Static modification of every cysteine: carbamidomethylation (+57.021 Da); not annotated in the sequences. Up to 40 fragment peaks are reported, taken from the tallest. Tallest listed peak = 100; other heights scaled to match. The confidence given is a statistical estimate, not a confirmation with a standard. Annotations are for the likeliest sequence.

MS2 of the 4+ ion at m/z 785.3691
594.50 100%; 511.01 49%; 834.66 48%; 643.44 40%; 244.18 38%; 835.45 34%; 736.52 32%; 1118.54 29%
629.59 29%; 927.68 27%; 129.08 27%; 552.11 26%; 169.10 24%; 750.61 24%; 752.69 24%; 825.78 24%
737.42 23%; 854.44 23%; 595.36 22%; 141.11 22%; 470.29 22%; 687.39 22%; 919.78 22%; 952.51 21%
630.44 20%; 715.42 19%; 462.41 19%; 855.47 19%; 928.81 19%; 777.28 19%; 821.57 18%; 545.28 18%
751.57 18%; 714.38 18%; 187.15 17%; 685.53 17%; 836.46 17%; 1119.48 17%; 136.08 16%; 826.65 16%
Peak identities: none
Top candidate: no confident match

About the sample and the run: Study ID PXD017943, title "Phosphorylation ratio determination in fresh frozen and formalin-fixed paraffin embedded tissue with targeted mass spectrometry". The sample material stems from Homo sapiens. Sample conditions: material: fresh frozen brain tissue; clinical group: normal brain. Note that the instrument was Orbitrap Fusion Lumos. Fragment m/z values are accurate only to about 0.5.